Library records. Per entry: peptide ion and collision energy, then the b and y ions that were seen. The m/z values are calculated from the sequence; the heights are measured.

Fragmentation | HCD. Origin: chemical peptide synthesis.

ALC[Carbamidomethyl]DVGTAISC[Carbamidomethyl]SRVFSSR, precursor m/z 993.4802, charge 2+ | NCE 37
763.891 ... 100% "y14^2+"; 175.119 ... 20% "y1"; 460.186 ... 16% "b4"; 714.357 ... 10% "y13^2+"; 821.404 ... 10% "y15^2+"; 901.420 ... 10% "y16^2+"; 185.128 ... 10% "b2"; 345.159 ... 9% "b3";
496.251 ... 8% "y4"; 595.320 ... 8% "y5"; 1370.685 ... 6% "y12"

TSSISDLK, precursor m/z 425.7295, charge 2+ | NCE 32
260.197 ... 100% "y2"; 662.372 ... 85% "y6"; 462.256 ... 60% "y4"; 189.087 ... 42% "b2"; 147.113 ... 39% "y1"; 749.404 ... 34% "y7"; 575.340 ... 24% "y5"; 375.224 ... 14% "y3";
276.119 ... 3% "b3"; 331.690 ... 1% "y6^2+"

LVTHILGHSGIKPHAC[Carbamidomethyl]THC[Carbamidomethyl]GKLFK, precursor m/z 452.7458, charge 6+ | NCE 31
614.315 ... 100% "y16^3+"; 147.113 ... 66% "y1"; 566.297 ... 48% "y14^3+"; 728.353 ... 44% "y12^2+"; 611.297 ... 42% "y10^2+"; 752.412 ... 38% "y6"; 679.009 ... 31% "y18^3+"; 495.763 ... 28% "y8^2+";
294.181 ... 27% "y2"; 407.265 ... 23% "y3"; 716.703 ... 21% "y19^3+"; 679.826 ... 20% "y11^2+"; 445.239 ... 19% "y7^2+"; 485.904 ... 19% "y12^3+"; 585.305 ... 17% "y15^3+"; 592.382 ... 15% "y5";
376.710 ... 15% "y6^2+"; 575.778 ... 14% "y9^2+"; 213.160 ... 13% "b2"